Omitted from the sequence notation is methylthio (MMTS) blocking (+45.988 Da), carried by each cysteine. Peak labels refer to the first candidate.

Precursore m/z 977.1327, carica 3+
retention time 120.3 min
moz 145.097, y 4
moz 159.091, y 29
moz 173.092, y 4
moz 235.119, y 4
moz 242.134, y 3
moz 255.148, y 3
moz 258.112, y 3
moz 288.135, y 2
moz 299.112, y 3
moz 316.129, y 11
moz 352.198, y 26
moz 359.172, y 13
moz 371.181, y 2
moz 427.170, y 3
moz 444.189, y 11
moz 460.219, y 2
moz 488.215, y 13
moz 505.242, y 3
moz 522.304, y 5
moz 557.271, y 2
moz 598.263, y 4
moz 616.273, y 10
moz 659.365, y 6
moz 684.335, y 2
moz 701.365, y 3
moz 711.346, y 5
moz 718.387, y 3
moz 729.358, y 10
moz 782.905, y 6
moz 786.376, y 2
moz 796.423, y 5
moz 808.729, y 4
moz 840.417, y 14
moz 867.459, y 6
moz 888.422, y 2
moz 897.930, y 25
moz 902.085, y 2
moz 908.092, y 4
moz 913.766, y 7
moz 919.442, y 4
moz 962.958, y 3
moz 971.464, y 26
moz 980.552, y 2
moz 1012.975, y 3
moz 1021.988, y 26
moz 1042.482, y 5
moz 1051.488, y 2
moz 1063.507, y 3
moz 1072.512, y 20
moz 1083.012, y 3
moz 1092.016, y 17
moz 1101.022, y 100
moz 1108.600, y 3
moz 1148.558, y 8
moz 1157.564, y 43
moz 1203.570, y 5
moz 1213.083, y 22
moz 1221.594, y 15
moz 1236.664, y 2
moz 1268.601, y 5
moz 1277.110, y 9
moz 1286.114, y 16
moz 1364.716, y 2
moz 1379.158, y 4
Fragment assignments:
ion	m/z
y2 +HV	255.148
y3 +P	352.198
y5 +GL	522.304
y6 +H	659.365
y7 +H	796.423
y8 +A	867.459
y9 +L	980.552
y10 +Q	1108.600
y11 +Q	1236.664
y12 +Q	1364.716
y13^2 +A	718.387
y14^2 +E	782.905
y15^2 +D	840.417
y16^2 +N[+0.9840]	897.930
y17^2 +F	971.464
y18^2 +T	1021.988
y19^2 +T	1072.512
y20^2 +G	1101.022
y21^2 +L	1157.564
y22^2 +Q	1221.594
y23^2 +E	1286.114
y24^2 +W	1379.158
b2 +TA	173.092
b3 +W	359.172
b4 +E	488.215
b5 +Q	616.273
b6 +L	729.358
b7 +G	786.376
y17-NH3^2	962.958
y18-H2O^2	1012.975
y19-H2O^2	1063.507
y20-H2O^2	1092.016
y21-H2O^2	1148.558
y22-NH3^2	1213.083
y23-H2O^2	1277.110
b5-H2O	598.263
b6-H2O	711.346
a2	145.097
a4	460.219
a6	701.365
internal PH	235.119
internal WE-CO	288.135
internal WE	316.129
internal WEQ	444.189
internal WEQL	557.271
immonium W	159.091
Possible sequences: {"TAWEQLGTTFN[+0.9840]DEAQQQLAHHGLPHV": 0.98}
Modifications: deamidation on N11
Elemental formula: C129H189N37O42
Calculated mass: 2928.3791 Da
Matched intensity: 90%
Backbone bonds with an ion: 22 of 25
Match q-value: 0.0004
Source protein: GLOBIN domain-containing protein (HPBE_LOCUS8958, A0A183FNA3)
Observed mass: 2928.376 Da
Residues whose order the peaks leave open: T1-A2, G22-L23, H25-V26

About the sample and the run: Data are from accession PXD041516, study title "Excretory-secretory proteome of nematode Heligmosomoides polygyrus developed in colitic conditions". The sample material stems from Heligmosomoides polygyrus bakeri. Sample details: material: excretory-secretory products; time: L4 stage (6 days post infection). The digest was prepared with trypsin. The measurements were made on LTQ Orbitrap Elite.